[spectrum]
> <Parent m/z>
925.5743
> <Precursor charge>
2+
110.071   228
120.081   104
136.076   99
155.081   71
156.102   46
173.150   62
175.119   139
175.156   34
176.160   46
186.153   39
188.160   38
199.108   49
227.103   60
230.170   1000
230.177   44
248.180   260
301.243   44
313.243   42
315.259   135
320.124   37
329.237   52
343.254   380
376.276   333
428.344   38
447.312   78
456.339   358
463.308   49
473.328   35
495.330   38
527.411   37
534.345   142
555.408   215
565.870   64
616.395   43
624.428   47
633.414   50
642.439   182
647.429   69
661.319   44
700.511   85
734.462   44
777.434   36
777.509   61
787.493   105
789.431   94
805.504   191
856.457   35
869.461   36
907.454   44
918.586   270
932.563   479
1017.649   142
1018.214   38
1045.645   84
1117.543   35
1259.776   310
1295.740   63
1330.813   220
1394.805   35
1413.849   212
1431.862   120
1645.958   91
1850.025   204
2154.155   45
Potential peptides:
1. [TMT6plex]-LLVSYLPTTVSAK[TMT6plex] [almost certain]
Mods: a TMT 6/10/11-plex tag on the N-terminus and a TMT 6/10/11-plex tag on K13 | Formula: C81[13C]8H150N16[15N]2O23 | Calculated mass: 1849.1330 Da | Mass error: +0.5 ppm | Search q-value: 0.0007 | From protein: Calcium-activated chloride channel regulator 2 (CLCA2, Q9UQC9) | Position in protein: 375-387 | Species: Homo sapiens | Precursor neutral mass: 1849.134 Da
Annotation: imm(Y) (136.076), internal PT (199.108), intact tag (230.170), a1 (315.259), b1 (343.254), y1 (376.276), a2 (428.344), y2 (447.312), b2 (456.339), a3 (527.411), y3 (534.345), b3 (555.408), b4-H2O (624.428), y4 (633.414), b4 (642.439), y5 (734.462), a5 (777.509), b5-H2O (787.493), b5 (805.504), b6 (918.586), y7 (932.563), y8 (1045.645), y10 (1295.740), y11 (1394.805)

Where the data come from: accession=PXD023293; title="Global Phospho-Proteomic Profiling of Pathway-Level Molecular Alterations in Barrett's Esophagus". Sample species: Homo sapiens. Conditions of this sample: material: esophageal biopsy; multiplexed: Barrett's esophagus, paired adjacent normal and non-Barrett's control biopsies. The protease used was trypsin. The instrument used was Q Exactive HF-X. Processing: isotope clusters collapsed and converted to charge 1; other peaks left as measured.